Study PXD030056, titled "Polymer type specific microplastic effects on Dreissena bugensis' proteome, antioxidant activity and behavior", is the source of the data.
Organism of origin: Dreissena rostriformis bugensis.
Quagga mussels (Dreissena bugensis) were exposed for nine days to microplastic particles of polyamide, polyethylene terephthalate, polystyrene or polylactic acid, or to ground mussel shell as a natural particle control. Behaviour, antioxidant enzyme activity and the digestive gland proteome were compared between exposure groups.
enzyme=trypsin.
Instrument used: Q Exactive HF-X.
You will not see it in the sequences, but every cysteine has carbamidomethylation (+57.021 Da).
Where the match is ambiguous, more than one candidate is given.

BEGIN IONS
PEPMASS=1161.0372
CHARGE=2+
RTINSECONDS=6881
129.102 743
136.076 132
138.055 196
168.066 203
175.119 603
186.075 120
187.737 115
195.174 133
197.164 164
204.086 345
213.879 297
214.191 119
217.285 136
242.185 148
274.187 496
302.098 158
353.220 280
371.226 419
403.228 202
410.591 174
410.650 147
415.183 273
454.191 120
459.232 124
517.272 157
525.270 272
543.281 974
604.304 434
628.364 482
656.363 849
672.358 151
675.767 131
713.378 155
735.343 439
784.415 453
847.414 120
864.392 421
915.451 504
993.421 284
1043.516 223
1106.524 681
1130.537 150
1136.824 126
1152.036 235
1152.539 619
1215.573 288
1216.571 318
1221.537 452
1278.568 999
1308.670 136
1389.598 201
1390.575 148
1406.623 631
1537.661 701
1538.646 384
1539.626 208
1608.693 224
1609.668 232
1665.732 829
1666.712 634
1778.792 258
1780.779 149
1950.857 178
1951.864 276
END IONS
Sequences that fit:
1) KLEGDIGAMQGDLEEMSNEVR: almost certain
Elemental formula: C94H157N27O37S2
Monoisotopic mass: 2320.0675 Da
Error: -3.3 ppm
Explained intensity: 73%
Cleavages seen: 18 of 20
Order taken from the database: K1-L2, G4-D5
Marked peaks: y1 175.12; y2 274.19; y3 403.23; y4 517.27; y5 604.30; y6 735.34; y7 864.39; y8 993.42; y9 1106.52; y10 1221.54; y11 1278.57; y12 1406.62; y13 1537.66; y14 1608.69; y15 1665.73; y16 1778.79; y18 1950.86; b2 242.19; b3 371.23; b5 543.28; b6 656.36; b7 713.38; b8 784.42; b9 915.45; b10 1043.52; b12 1215.57; y12-NH3 1389.60; b3-H2O 353.22; b5-H2O 525.27; a2 214.19; a6 628.36; p-H2O^2+ 1152.04; p-NH3^2+ 1152.54; internal EGD 302.10; internal LEGD 415.18; b12 13C 1216.57; y18 13C 1951.86